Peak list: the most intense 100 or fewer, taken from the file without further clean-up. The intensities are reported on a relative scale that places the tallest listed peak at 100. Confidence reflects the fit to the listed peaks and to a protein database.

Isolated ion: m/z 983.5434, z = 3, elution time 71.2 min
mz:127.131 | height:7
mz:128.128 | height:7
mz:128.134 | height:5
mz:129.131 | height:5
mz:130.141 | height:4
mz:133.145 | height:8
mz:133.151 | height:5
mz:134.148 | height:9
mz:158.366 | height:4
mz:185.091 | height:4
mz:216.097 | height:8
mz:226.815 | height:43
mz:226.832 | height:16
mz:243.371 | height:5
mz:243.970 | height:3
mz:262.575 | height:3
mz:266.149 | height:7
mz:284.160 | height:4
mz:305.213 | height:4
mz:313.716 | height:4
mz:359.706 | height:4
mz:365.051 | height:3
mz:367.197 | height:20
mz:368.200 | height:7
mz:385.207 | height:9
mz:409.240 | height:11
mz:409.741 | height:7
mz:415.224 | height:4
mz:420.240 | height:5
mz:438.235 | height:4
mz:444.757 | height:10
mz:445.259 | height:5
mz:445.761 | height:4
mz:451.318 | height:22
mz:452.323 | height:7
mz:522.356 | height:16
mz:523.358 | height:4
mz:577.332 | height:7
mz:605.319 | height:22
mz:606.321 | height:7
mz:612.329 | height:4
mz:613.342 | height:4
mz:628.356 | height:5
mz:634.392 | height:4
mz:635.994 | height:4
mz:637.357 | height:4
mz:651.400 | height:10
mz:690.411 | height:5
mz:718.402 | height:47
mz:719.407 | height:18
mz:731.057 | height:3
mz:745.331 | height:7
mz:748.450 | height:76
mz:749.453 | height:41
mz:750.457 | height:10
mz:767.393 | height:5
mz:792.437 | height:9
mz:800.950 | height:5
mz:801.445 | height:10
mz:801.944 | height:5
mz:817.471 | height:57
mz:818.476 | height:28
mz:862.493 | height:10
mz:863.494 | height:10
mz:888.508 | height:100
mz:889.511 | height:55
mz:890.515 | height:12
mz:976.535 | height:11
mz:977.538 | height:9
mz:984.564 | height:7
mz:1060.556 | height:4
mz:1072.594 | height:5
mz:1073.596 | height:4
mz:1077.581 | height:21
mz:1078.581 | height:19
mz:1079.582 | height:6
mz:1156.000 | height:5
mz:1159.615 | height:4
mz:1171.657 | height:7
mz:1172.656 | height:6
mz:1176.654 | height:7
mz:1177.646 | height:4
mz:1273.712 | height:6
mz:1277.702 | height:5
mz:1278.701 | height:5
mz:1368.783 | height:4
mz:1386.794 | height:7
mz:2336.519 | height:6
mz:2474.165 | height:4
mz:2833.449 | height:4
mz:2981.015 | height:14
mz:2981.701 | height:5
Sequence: [TMTpro]-DNAIVAPSVTLNTATVTNNPEAK[TMTpro] [almost certain, 99%]
Chemical formula: C115[13C]14H216N30[15N]4O43 | Calculated monoisotopic mass: 2947.6112 Da | Mass error: -0.9 ppm | Intensity explained: 72%
Labelled peaks: 127.131 = tag reporter; 128.128 = tag reporter; 128.134 = tag reporter; 129.131 = tag reporter; 130.141 = tag reporter; 133.145 = tag reporter; 133.151 = tag reporter; 134.148 = tag reporter; 185.091 = int. PS; 216.097 = int. NT; 266.149 = int. PSV-H2O; 284.160 = int. PSV; 305.213 = tag ion; 385.207 = int. PSVT; 420.240 = b1; 451.318 = y1; 452.323 = y1 iso1; 522.356 = y2; 523.358 = y2 iso1; 605.319 = b3; 606.321 = b3 iso1; 612.329 = int. PSVTLN; 651.400 = y3; 690.411 = a4; 718.402 = b4; 719.407 = b4 iso1; 748.450 = y4; 749.453 = y4 iso1; 750.457 = y4 iso2; 817.471 = b5; 818.476 = b5 iso1; 862.493 = y5; 863.494 = y5 iso1; 888.508 = b6; 889.511 = b6 iso1; 890.515 = b6 iso2; 976.535 = y6; 977.538 = y6 iso1; 1060.556 = y7-NH3; 1072.594 = b8; 1073.596 = b8 iso1; 1077.581 = y7; 1078.581 = y7 iso1; 1079.582 = y7 iso2; 1159.615 = y8-NH3; 1171.657 = b9; 1172.656 = b9 iso1; 1176.654 = y8; 1277.702 = y9; 1278.701 = y9 iso1

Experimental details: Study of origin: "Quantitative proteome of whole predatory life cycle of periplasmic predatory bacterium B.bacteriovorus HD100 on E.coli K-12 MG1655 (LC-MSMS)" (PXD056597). The biological material was derived from Bdellovibrio bacteriovorus HD100. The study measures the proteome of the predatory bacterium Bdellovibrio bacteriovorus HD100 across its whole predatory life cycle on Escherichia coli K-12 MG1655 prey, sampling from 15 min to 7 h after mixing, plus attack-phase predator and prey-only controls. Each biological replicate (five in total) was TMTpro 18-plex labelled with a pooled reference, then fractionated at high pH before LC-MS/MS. Sample details: strain: HD100 and K-12 MG1655; material: cell pellet; genotype: wild type; medium: Ca/HEPES buffer. The peptides come from proteins digested with trypsin. The peptides were measured on Orbitrap Fusion Lumos.